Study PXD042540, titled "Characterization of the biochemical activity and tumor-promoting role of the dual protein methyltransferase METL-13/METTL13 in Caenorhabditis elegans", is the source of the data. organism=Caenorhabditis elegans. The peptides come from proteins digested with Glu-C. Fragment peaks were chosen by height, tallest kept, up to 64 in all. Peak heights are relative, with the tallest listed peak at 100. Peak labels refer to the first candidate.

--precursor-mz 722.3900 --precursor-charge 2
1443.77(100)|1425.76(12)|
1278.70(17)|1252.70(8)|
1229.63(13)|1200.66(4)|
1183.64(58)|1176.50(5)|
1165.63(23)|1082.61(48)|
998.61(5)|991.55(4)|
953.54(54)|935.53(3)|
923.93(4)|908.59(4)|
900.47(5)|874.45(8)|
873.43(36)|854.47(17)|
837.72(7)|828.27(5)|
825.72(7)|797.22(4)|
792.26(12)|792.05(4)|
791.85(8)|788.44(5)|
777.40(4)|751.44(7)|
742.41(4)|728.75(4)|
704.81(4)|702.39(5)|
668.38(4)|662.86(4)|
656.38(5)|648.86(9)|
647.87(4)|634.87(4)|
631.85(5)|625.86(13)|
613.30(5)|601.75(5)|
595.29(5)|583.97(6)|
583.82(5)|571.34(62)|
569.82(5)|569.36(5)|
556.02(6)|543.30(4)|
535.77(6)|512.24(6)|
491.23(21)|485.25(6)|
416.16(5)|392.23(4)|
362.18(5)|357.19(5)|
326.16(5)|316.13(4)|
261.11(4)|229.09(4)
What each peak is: y4 at 491.23 | b5 at 571.34 | b10-17(2+) at 583.82 | b11(2+) at 648.86 | b7 at 854.47 | y7 at 873.43 | b8-18 at 935.53 | b8 at 953.54 | b9 at 1082.61 | b10-18 at 1165.63 | b10 at 1183.64 | y10 at 1229.63 | b11-18 at 1278.70 | prec at 1443.77
Top candidate: ITKDLPWVETLE - high, 99%
Formula: C67H106N14O21; Calculated monoisotopic mass: 1442.7657 Da; Error: -0.2 ppm; Explained intensity: 63%; Backbone bonds with an ion: 7 of 11; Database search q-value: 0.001; Measured neutral mass: 1442.765 Da